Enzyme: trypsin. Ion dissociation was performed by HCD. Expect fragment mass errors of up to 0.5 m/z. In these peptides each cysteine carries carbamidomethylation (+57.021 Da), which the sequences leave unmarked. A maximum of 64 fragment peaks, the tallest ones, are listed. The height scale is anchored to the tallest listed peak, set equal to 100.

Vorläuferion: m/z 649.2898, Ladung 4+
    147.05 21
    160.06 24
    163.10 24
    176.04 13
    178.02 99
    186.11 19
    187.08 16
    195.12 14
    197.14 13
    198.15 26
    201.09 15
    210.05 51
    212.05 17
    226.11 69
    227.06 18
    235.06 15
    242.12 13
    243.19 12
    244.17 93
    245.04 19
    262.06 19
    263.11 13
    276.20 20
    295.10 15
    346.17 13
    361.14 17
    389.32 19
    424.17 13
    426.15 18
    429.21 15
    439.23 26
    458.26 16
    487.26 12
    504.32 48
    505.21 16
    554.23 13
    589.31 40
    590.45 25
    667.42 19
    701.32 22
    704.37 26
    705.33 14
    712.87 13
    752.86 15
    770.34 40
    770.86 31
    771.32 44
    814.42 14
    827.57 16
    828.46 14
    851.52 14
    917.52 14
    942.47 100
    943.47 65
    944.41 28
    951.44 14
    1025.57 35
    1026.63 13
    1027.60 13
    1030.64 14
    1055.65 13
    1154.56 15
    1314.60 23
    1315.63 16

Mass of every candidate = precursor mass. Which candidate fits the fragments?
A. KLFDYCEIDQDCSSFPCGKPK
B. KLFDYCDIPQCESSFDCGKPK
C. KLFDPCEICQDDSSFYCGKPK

Option B.

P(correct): 0.99
Peak assignments: 147.05 -> y1, 195.12 -> b3^2, 226.11 -> y2-18, 242.12 -> b2, 244.17 -> y2, 389.32 -> b3, 429.21 -> y4, 439.23 -> y11^3, 487.26 -> b4-17, 504.32 -> b4, 505.21 -> b4 13C, 589.31 -> y5, 667.42 -> b5, 704.37 -> y6, 705.33 -> y6 13C, 770.34 -> y13^2, 851.52 -> y7, 942.47 -> b7, 943.47 -> b7 13C, 1025.57 -> y9, 1026.63 -> y9 13C, 1055.65 -> b8, 1154.56 -> y10, 1314.60 -> y11, 1315.63 -> y11 13C